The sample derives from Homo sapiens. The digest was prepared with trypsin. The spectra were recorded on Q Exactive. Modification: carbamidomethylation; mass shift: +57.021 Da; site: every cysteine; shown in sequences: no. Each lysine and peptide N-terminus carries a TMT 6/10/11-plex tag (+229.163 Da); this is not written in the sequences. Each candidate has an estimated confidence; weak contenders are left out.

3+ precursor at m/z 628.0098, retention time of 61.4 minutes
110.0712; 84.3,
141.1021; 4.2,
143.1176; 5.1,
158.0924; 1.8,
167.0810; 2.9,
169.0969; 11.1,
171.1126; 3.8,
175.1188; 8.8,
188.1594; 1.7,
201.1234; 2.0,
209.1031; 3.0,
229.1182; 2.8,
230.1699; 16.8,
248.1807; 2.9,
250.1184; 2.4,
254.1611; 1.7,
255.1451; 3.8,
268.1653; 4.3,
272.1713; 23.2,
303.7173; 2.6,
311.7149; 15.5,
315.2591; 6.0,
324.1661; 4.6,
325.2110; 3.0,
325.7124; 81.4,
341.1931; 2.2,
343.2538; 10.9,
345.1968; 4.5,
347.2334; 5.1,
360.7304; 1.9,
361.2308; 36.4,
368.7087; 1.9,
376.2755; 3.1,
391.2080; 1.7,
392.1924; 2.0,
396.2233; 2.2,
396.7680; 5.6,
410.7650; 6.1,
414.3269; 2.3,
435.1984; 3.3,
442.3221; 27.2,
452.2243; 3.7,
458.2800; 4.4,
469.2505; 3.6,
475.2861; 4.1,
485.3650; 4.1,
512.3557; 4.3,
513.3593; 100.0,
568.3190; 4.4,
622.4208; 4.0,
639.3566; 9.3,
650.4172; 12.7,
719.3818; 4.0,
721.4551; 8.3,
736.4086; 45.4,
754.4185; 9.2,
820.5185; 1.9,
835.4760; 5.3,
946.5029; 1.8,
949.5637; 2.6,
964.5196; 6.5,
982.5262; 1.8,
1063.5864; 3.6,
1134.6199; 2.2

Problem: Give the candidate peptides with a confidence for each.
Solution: IVAHAVEVPAVQS(ph)PR 99%

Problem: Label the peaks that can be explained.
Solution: H immonium at 110.0712, int. PA-28 at 141.1021, int. VA-28 at 143.1176, y_1-17 at 158.0924, int. PA at 169.0969, int. VA at 171.1126, y_1 at 175.1188, int. VE-28 at 201.1234, int. AH at 209.1031, int. VE at 229.1182, intact tag at 230.1699, y_2-18 at 254.1611, y_2-17 at 255.1451, int. VPA at 268.1653, y_2 at 272.1713, a_1 at 315.2591, b_4(2+) at 325.7124, y_3-98 at 341.1931, b_1 at 343.2538, b_5(2+) at 361.2308, y_7-98(2+) at 368.7087, int. PAVQ at 396.2233, b_6(2+) at 410.7650, a_2 at 414.3269, b_2 at 442.3221, y_4-98 at 469.2505, b_7(2+) at 475.2861, a_3 at 485.3650, b_3 at 513.3593, y_5-98 at 568.3190, a_4 at 622.4208, y_6-98 at 639.3566, b_4 at 650.4172, b_5 at 721.4551, y_7-98 at 736.4086, b_6 at 820.5185, y_8-98 at 835.4760, b_7 at 949.5637, y_9-98 at 964.5196, y_10-98 at 1063.5864, y_11-98 at 1134.6199

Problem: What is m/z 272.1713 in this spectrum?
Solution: m/z 272.1713 is due to y_2, that is, the last 2 residues (PR), charge 1+.

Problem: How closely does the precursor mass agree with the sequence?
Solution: Compared with the calculated m/z (628.0098), the error amounts to 0.0 ppm.

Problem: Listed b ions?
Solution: b1, b2, b3, b4, b5, b6 and b7.